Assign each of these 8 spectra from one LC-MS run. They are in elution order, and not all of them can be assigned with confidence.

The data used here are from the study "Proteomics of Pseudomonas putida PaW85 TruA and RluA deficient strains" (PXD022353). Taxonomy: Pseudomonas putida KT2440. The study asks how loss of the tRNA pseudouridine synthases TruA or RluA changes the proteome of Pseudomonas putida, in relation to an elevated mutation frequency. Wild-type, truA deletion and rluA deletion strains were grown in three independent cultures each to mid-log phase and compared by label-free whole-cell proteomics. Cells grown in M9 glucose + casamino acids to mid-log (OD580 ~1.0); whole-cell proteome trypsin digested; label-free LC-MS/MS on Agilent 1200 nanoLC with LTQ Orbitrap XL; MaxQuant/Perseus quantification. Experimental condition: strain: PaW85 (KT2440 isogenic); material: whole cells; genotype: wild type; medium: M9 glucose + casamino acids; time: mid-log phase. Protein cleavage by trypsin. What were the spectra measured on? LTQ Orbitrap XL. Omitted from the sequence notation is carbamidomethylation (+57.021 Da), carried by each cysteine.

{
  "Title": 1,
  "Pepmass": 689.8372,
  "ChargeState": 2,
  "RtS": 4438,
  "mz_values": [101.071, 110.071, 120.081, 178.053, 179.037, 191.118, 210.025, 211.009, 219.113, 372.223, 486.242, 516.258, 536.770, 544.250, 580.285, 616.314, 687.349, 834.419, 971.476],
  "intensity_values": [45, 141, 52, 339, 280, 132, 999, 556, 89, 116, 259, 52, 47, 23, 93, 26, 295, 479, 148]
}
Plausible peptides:
1. AFSTHFANQAAGR with an M+1 precursor	99%
Formula: C60H88N20O18
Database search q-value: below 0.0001
Protein: Outer membrane ferric siderophore receptor (PP_0861, Q88PI9)
Residues: 741-753
Protein's organism: Pseudomonas putida
Observed mass: 1377.660 Da (M+1 peak)
Peak annotations: imm. Q (101.071) | imm. H (110.071) | imm. F (120.081) | a2 (191.118) | b2 (219.113) | y9^2+ (486.242) | a5 (516.258) | y10^2+ (536.770) | b5 (544.250) | y11^2+ (580.285) | y6 (616.314) | y7 (687.349) | y8 (834.419) | y9 (971.476)

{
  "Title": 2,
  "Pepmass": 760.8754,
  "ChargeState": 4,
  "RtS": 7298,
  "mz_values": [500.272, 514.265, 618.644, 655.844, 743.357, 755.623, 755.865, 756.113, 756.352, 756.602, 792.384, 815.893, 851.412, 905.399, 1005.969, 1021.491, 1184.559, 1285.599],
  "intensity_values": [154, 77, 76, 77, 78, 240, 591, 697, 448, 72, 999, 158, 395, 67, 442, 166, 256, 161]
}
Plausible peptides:
1. GRQNKSENLSATELSHTYTQPEDYIR with an M+3 precursor	60%
Observed mass: 3039.472 Da (M+3 peak)
Peak annotations: b9^2+ (514.265) | b17^3+ (618.644) | p-NH3^4+ (755.865) | p-NH3^4+ isotope (756.113) | y6 (792.384) | y17^2+ (1005.969) | y8 (1021.491) | y9 (1184.559) | y10 (1285.599)

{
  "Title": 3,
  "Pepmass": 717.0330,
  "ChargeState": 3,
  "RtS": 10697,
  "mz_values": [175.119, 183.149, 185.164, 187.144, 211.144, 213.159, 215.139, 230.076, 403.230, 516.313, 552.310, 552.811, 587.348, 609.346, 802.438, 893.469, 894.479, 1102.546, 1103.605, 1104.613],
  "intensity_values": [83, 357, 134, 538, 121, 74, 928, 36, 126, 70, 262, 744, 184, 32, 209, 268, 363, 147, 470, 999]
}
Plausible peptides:
1. VLFGSDLDSLN[+0.9840]GQSQAIVER	75%
2. VLFGSDLDSLNGQSEAIVER	10%
Observed mass: 2148.077 Da
Peak annotations, taking the likeliest candidate: y1 (175.119) | a2 (185.164) | b2 (213.159) | y3 (403.230) | y4 (516.313) | y5 (587.348) | y7 (802.438) | y10 (1102.546)

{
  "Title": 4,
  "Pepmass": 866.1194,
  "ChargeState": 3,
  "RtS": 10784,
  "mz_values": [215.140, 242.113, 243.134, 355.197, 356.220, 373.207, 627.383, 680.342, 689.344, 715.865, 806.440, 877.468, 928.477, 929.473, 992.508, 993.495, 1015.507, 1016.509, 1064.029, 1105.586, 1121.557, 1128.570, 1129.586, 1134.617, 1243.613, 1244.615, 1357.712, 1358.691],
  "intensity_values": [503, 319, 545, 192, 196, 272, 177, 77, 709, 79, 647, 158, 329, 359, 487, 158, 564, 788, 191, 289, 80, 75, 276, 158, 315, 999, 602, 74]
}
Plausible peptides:
1. ELLLAAYHEHEAILDAPAASVSFK with an M+1 precursor	90%
Formula: C119H183N29O36
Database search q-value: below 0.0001
Protein: Membrane protein (PP_0707, Q88PZ1)
Residues: 717-740
Protein's organism: Pseudomonas putida
Observed mass: 2595.336 Da (M+1 peak)
Peak annotations: a2 (215.140) | b2 (243.134) | y7^2+ (355.197) | b3 (356.220) | b12-H2O^2+ (680.342) | b12^2+ (689.344) | y8 (806.440) | y9 (877.468) | y10 (992.508) | y20^2+ (1064.029) | y11 (1105.586)

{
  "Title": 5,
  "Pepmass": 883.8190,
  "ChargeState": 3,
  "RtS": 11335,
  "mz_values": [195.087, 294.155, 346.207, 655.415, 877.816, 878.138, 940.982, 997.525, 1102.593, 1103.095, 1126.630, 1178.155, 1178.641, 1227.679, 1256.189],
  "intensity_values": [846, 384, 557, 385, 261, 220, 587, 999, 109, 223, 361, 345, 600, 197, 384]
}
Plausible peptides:
1. HGVSESDITIIRAPGAFEIPLVAQK with an M+1 precursor	90%
Formula: C119H194N32O36
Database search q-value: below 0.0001
Protein: 6,7-dimethyl-8-ribityllumazine synthase (ribH, Q88QH6)
Residues: 43-67
Protein's organism: Pseudomonas putida
Observed mass: 2648.435 Da (M+1 peak)
Peak annotations: b2 (195.087) | b3 (294.155) | y3 (346.207) | y6 (655.415) | p-NH3^3+ (877.816) | b18^2+ (940.982) | b19^2+ (997.525) | b21^2+ (1102.593) | b21^2+ isotope (1103.095) | y22^2+ (1178.155) | b23-H2O^2+ (1178.641) | y23^2+ (1227.679) | y24^2+ (1256.189)

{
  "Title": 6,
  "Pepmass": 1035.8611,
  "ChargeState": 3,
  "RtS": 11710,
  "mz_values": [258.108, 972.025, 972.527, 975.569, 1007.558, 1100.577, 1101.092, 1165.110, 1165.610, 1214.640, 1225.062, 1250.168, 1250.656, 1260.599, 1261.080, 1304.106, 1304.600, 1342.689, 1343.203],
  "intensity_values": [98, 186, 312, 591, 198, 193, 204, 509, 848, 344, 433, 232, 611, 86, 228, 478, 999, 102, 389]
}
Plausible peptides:
1. AADYGQAVEWAGMRPATPTGVPIIGGTVYR with an M+1 precursor	90%
Formula: C139H214N38O41S
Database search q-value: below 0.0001
Protein: D-amino acid dehydrogenase 2 small subunit (PP_4311, Q88EY9)
Residues: 340-369
Protein's organism: Pseudomonas putida
Observed mass: 3104.561 Da (M+1 peak)
Peak annotations: b3 (258.108) | y19^2+ (972.025) | y19^2+ isotope (972.527) | y9 (975.569) | y20^2+ (1007.558) | y21^2+ (1100.577) | y22^2+ (1165.110) | y22^2+ isotope (1165.610) | y23^2+ (1214.640) | y24^2+ (1250.168) | y26^2+ (1342.689)

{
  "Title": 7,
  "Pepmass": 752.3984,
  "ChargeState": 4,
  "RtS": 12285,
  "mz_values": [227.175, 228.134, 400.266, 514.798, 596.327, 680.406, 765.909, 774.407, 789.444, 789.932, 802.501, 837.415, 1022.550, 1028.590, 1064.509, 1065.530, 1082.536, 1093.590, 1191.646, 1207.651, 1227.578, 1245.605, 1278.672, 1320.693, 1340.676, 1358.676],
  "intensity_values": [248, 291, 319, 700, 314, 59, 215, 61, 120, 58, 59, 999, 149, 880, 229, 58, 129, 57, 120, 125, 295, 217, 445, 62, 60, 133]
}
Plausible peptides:
1. EGGVTAHPYGLYLVQVEYPEAFALPKR with an M+2 precursor	90%
Formula: C141H210N34O39
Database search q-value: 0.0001
Protein: tRNA pseudouridine synthase A (truA, A0A140FW51)
Residues: 245-271
Protein's organism: Pseudomonas putida
Observed mass: 3005.564 Da (M+2 peak)
Peak annotations: int VQ (228.134) | y3 (400.266) | y9^2+ (514.798) | y10^2+ (596.327) | y13-NH3^2+ (765.909) | y13^2+ (774.407) | y7 (802.501) | y9 (1028.590) | b11-H2O (1064.509) | b11 (1082.536) | y10 (1191.646) | b12-H2O (1227.578) | b12 (1245.605) | y11 (1320.693) | b13-H2O (1340.676) | b13 (1358.676)

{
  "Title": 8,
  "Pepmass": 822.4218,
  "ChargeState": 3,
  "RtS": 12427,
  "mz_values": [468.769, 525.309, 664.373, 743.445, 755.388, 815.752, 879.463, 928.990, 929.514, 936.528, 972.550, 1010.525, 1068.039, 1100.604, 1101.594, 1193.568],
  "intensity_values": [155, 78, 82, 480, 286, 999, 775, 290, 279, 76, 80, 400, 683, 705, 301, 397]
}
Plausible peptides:
1. EAKDYVSEVDRAAEQSIVNALR with an M+2 precursor	90%
Formula: C104H171N31O38
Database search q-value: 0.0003
Protein: Inositol-1-monophosphatase (suhB, Q88PL2)
Residues: 35-56
Protein's organism: Pseudomonas putida
Observed mass: 2464.244 Da (M+2 peak)
Peak annotations: y12^2+ (664.373) | p-H2O^3+ (815.752) | y16^2+ (879.463) | y17^2+ (928.990) | y18^2+ (1010.525) | y19^2+ (1068.039) | y10 (1100.604)